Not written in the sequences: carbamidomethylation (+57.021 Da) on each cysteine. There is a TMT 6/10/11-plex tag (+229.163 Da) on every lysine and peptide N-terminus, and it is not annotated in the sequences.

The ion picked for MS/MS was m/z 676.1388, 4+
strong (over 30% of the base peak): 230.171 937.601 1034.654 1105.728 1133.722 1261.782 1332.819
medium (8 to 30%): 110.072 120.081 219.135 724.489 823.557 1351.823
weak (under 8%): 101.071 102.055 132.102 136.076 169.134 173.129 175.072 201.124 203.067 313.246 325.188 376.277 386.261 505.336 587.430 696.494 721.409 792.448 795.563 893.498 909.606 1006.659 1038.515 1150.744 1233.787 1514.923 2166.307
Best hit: KHVNPVQALSEFKAMDSI - very high, 99%
Chemical formula: C113[13C]12H204N27[15N]3O33S
Monoisotopic mass: 2700.5241 Da
Precursor mass error: +0.7 ppm
Bond coverage: 12 of 17
Protein: Catenin alpha-1 (CTNNA1, P35221)
Residues: 889-906
Organism: Homo sapiens
Stretches of unproven order: L9-F12, A14-D16
Ion assignments: immonium Q at 101.071, immonium E at 102.055, immonium H at 110.072, immonium F at 120.081, y1 at 132.102, internal-DS-CO at 175.072, y2-H2O at 201.124, internal-DS at 203.067, y2 at 219.135, intact tag at 230.171, internal-PVQ at 325.188, internal-FK at 505.336, b1 at 587.430, a2 at 696.494, internal-SEFK at 721.409, b2 at 724.489, a3 at 795.563, b3 at 823.557, y6 at 893.498, a4 at 909.606, b4 at 937.601, a5 at 1006.659, b5 at 1034.654, a6 at 1105.728, b6 at 1133.722, a7 at 1233.787, b7 at 1261.782, b8 at 1332.819, b10-H2O at 1514.923, b13 at 2166.307

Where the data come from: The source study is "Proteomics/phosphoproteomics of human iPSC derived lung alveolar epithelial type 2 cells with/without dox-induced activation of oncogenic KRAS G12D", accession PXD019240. The sample was obtained from Homo sapiens. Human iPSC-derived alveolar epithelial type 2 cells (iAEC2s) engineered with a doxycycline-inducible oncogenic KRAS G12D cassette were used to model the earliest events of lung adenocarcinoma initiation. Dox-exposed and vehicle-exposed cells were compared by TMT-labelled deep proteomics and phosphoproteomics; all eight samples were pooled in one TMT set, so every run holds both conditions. Experimental condition: strain: iPSC line with NKX2-1 GFP and SFTPC tdTomato reporters; material: iPSC-derived alveolar epithelial type 2 cells; genotype: doxycycline-inducible KRAS G12D in AAVS1; extract: whole proteome; tmt mix: doxycycline vs vehicle. The proteins underwent trypsin digestion. Which instrument? Q Exactive HF-X. Peaks come from MaxQuant's processed lists, in which most multiply charged fragments are given as 1+.